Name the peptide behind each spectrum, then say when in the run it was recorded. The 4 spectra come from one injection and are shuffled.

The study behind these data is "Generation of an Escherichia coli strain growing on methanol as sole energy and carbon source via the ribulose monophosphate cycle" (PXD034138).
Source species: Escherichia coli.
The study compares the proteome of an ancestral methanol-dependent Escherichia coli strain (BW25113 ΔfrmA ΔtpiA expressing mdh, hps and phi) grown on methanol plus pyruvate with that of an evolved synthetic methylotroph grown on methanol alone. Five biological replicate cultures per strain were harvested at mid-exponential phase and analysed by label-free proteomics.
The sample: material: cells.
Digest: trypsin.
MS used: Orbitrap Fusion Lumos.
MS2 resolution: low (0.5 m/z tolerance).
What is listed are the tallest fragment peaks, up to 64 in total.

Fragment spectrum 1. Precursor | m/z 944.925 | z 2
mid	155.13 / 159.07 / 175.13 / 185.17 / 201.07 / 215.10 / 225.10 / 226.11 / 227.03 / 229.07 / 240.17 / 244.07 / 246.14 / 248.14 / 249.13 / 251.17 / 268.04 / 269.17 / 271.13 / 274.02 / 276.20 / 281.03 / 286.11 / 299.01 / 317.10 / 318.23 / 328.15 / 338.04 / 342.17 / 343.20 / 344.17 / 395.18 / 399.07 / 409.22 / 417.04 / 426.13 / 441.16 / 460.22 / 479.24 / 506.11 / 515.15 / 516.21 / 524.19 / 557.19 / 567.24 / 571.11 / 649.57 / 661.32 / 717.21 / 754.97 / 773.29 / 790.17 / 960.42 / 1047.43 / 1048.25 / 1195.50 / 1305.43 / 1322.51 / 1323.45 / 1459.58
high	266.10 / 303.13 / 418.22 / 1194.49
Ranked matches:
#1 (carb)-DGTIHQFSAVEQDDQR (0.85)
#2 another sequence or form (0.15)
Assigned peaks: [(159.07, "b1"), (175.13, "y1"), (286.11, "y2-NH3"), (299.01, "b3-H2O"), (303.13, "y2"), (317.10, "b3"), (418.22, "y3"), (516.21, "y4-NH3"), (524.19, "y9²⁺"), (567.24, "b5"), (661.32, "y5"), (773.29, "y6-NH3"), (960.42, "y8"), (1047.43, "y9"), (1194.49, "y10"), (1195.50, "y10 13C"), (1322.51, "y11"), (1459.58, "y12")]
Elution time: 71.2 minutes

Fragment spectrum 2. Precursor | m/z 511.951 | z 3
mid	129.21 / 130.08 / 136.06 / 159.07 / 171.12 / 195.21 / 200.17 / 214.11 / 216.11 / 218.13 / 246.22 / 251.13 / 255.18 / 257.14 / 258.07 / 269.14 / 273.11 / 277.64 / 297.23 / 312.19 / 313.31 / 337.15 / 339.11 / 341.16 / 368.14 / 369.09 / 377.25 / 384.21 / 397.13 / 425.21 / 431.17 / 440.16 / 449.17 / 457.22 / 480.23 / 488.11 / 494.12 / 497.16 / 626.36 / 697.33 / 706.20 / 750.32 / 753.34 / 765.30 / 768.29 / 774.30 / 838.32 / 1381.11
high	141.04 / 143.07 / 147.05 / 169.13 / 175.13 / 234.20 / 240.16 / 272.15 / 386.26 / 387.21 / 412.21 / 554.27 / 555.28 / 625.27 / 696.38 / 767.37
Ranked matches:
#1 AAAPAKQEAAAPAPAAK (0.99)
Assigned peaks: [(130.08, "y1-NH3"), (143.07, "b2"), (147.05, "y1"), (200.17, "y2-H2O"), (214.11, "b3"), (218.13, "y2"), (272.15, "y3-NH3"), (277.64, "y6²⁺"), (313.31, "y7²⁺"), (368.14, "y4-H2O"), (384.21, "y9²⁺ or b8²⁺"), (386.26, "y4"), (387.21, "y4 13C"), (449.17, "y10²⁺"), (457.22, "y5"), (554.27, "y6"), (555.28, "y6 13C"), (625.27, "y7"), (626.36, "y7 13C"), (696.38, "y8 or y15²⁺"), (750.32, "b8-NH3 or y9-NH3"), (767.37, "y9 or b8"), (838.32, "b9")]
Elution time: 20.7 minutes

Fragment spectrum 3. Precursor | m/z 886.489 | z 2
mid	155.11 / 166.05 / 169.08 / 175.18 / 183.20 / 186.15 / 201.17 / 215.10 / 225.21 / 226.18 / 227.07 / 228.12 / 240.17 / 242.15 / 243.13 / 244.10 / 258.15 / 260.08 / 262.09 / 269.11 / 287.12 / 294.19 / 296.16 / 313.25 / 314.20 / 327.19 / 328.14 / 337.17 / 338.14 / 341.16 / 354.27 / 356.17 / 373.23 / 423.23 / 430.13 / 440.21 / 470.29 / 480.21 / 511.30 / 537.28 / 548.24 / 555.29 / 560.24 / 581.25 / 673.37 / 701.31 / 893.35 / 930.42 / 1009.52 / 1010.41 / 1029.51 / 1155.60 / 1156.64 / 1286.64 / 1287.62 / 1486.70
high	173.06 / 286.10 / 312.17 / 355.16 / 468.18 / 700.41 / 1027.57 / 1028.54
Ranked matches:
#1 (carb)-EISLMKPGSLLINASR (0.90)
Assigned peaks: [(173.06, "b1"), (175.18, "y1"), (258.15, "a2"), (262.09, "y2"), (269.11, "b2-NH3"), (286.10, "b2"), (355.16, "b3-H2O"), (356.17, "b3-H2O 13C"), (373.23, "b3"), (430.13, "y4-NH3"), (468.18, "b4-H2O"), (560.24, "y5"), (673.37, "y6"), (700.41, "y13²⁺"), (930.42, "y9"), (1009.52, "y10-H2O"), (1010.41, "y10-NH3"), (1027.57, "y10"), (1028.54, "y10 13C"), (1155.60, "y11"), (1156.64, "y11 13C"), (1286.64, "y12"), (1486.70, "y14")]
Elution time: 127.0 minutes

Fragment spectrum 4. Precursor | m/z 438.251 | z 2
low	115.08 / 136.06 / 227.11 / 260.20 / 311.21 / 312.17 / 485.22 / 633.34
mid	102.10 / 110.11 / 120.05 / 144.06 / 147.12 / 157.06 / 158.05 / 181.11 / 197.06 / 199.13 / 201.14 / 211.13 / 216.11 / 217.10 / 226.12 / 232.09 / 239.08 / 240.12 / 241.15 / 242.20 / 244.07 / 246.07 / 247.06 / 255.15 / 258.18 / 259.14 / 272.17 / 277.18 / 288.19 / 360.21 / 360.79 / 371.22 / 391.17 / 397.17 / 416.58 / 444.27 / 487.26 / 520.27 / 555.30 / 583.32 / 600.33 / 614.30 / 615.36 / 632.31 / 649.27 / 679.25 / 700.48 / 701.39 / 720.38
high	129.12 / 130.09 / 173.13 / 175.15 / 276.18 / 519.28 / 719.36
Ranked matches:
#1 (carb)-ISIKDTR (0.90)
Assigned peaks: [(129.12, "a1"), (157.06, "b1"), (175.15, "y1"), (216.11, "a2"), (226.12, "b2-H2O"), (244.07, "b2"), (258.18, "y2-H2O"), (276.18, "y2"), (360.21, "y6²⁺"), (391.17, "y3"), (485.22, "b4"), (519.28, "y4"), (520.27, "y4 13C"), (583.32, "b5-NH3"), (600.33, "b5"), (614.30, "y5-H2O"), (615.36, "y5-NH3"), (632.31, "y5"), (633.34, "y5 13C"), (719.36, "y6"), (720.38, "y6 13C")]
Elution time: 43.3 minutes